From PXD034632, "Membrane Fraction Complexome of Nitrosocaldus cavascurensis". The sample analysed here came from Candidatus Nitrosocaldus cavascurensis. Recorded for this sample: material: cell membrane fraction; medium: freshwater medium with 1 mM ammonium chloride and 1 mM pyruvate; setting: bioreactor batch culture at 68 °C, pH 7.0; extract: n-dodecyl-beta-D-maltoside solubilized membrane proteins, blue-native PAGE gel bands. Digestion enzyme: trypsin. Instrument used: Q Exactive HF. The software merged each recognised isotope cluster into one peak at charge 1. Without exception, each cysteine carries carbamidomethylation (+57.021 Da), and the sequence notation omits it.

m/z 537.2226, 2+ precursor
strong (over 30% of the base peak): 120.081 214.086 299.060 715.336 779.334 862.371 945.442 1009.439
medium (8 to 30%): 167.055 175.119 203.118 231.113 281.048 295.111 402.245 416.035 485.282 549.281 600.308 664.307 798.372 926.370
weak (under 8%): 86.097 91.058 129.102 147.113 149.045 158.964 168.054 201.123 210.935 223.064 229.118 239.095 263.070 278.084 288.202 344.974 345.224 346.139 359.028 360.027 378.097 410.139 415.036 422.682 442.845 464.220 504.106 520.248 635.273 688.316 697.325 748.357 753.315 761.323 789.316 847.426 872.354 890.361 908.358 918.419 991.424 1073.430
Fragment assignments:
  86.097 imm. L/I
  120.081 imm. F
  175.119 y1
  231.113 b2-CH4SO
  288.202 y2
  295.111 b2
  345.224 y3
  346.139 b3-CH4SO
  378.097 internal-M[+15.9949]DD
  402.245 y4
  410.139 b3
  485.282 y5-CH4SO
  549.281 y5
  600.308 y6-CH4SO
  664.307 y6
  715.336 y7-CH4SO
  761.323 y7-H2O
  779.334 y7
  862.371 y8-CH4SO
  908.358 y8-H2O
  926.370 y8
  1073.430 prec
Proposed peptides: {"FM[+15.9949]DDM[+15.9949]GGLR": "firm"}
PTMs: oxidation on M2 and oxidation on M5; Formula: C43H68N12O16S2; Error: -1.0 ppm; Cleavages seen: 8 of 8; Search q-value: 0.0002; Source protein: NADH-quinone oxidoreductase subunit L (nuoL, A0A2K5APA1); Species: Candidatus Nitrosocaldus; Residues whose order the peaks leave open: none